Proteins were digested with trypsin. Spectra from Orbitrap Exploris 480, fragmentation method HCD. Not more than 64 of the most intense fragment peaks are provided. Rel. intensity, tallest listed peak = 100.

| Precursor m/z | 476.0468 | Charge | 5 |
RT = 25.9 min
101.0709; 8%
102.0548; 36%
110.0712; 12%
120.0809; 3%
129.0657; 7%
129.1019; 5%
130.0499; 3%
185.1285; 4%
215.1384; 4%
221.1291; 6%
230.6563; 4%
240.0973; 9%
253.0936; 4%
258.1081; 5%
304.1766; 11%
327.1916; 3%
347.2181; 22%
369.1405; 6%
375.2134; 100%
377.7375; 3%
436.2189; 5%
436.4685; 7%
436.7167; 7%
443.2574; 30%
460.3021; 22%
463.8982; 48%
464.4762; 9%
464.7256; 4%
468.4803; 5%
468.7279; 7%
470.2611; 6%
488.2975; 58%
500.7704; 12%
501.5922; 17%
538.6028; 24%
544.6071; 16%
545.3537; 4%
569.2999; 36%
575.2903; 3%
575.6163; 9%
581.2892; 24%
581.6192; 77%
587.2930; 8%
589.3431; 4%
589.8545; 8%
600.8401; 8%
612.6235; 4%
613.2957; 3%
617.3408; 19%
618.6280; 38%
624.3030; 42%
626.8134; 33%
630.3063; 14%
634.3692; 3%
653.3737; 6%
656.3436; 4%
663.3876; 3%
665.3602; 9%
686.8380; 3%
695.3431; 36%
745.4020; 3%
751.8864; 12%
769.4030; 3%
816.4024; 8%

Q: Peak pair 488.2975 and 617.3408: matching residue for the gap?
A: The observed gap, 129.0433, agrees with the residue mass of glutamate (E), 129.0426.

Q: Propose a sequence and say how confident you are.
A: RFAIEQEIHDHDMVRLNPR
Match probability: 99%

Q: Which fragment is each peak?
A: 377.7375 (y6 2+) | 443.2574 (y7 2+ +M) | 500.7704 (y8 2+ +D) | 569.2999 (y9 2+ +H) | 626.8134 (y10 2+ +D) | 695.3431 (y11 2+ +H) | 463.8982 (y11 3+) | 751.8864 (y12 2+ +I) | 501.5922 (y12 3+) | 816.4024 (y13 2+ +E) | 544.6071 (y13 3+) | 587.2930 (y14 3+ +Q) | 630.3063 (y15 3+ +E) | 304.1766 (b2 +RF) | 375.2134 (b3 +A) | 488.2975 (b4 +I) | 617.3408 (b5 +E) | 745.4020 (b6 +Q) | 347.2181 (a3) | 460.3021 (a4) | 589.3431 (a5) | 185.1285 (int AI) | 240.0973 (int EQ-H2O) | 253.0936 (int HD) | 258.1081 (int EQ) | 101.0709 (imm Q) | 102.0548 (imm E) | 110.0712 (imm H) | 120.0809 (imm F)